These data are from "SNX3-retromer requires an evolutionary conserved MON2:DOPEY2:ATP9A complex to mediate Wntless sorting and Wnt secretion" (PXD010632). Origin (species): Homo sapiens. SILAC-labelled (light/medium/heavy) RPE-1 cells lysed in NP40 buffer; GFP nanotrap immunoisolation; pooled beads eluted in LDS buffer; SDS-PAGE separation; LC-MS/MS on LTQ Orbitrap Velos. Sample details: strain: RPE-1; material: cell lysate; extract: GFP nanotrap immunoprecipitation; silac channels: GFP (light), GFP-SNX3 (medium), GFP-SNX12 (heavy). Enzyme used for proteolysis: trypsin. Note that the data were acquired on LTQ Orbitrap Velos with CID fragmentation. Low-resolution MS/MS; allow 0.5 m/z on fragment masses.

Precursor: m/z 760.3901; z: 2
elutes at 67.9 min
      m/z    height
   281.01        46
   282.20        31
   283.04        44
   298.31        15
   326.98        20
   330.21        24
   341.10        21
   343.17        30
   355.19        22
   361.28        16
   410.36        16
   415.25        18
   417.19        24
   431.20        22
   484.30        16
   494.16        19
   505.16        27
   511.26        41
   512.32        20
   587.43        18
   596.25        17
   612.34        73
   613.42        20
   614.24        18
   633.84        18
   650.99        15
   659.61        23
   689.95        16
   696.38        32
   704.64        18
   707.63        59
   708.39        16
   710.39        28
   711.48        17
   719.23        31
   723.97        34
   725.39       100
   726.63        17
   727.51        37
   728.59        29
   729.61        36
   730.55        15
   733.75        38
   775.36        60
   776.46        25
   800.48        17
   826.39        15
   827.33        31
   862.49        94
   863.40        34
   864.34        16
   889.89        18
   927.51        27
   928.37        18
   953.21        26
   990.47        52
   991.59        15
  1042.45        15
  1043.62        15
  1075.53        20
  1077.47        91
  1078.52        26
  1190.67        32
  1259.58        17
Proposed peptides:
#1 SLEISQSYTTTQR[+6.0201], very strong
Modified residues: a heavy SILAC label on R13
Formula: C57[13C]6H104N18O25
Monoisotopic mass: 1518.7621 Da
Share of listed intensity explained: 33%
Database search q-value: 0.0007
Order not shown by the fragments: S1-E3, T11-R13
Peak annotations:
mz,ion
330.21,b3+
410.36,y3+
415.25,a4+
511.26,y4+
612.34,y5+
613.42,y5+ M+1
775.36,y6+
776.46,y6+ M+1
862.49,y7+
863.40,y7+ M+1
990.47,y8+
991.59,y8+ M+1
1077.47,y9+
1078.52,y9+ M+1
1190.67,y10+